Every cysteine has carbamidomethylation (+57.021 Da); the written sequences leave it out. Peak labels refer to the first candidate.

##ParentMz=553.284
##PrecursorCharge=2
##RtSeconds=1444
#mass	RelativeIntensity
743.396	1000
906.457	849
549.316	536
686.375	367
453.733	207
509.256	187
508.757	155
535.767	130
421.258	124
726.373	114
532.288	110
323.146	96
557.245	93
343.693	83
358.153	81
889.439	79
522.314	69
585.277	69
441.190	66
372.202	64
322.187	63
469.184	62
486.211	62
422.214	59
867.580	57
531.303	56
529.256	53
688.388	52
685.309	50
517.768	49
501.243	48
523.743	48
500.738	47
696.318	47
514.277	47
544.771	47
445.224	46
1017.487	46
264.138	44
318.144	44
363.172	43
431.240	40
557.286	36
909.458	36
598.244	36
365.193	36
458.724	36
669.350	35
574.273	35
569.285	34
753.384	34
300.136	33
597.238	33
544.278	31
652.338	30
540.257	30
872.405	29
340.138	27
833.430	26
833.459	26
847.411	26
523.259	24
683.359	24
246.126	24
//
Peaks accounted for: 322.187 y2; 323.146 GHQ internal; 343.693 y5++; 358.153 YGH internal; 363.172 b3; 365.193 HQV internal; 372.202 y6++; 421.258 y3; 422.214 GHQV internal; 445.224 y7-NH3++; 453.733 y7++; 486.211 QYGH internal; 509.256 y8-NH3++; 517.768 y8++; 529.256 a5; 531.303 y4-H2O; 532.288 y4-NH3; 544.278 prec-H2O++; 544.771 prec-NH3++; 549.316 y4; 557.245 b5; 669.350 y5-NH3; 685.309 b6; 686.375 y5; 726.373 y6-NH3; 743.396 y6; 889.439 y7-NH3; 906.457 y7; 1017.487 y8-NH3
Sequence: AQYGHQVFR (0.99)
Theoretical neutral mass: 1104.5465 Da | Share of listed intensity explained: 74% | Bond coverage: 7 of 8 | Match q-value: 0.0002 | Specificity: one end was not made by the enzyme | Stretches of unproven order: F8-R9

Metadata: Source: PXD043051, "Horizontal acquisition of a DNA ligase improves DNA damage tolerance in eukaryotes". Organism: Adineta vaga. Sample details: material: whole animal soluble protein extract. The digest was prepared with trypsin. Note that the instrument was timsTOF Pro.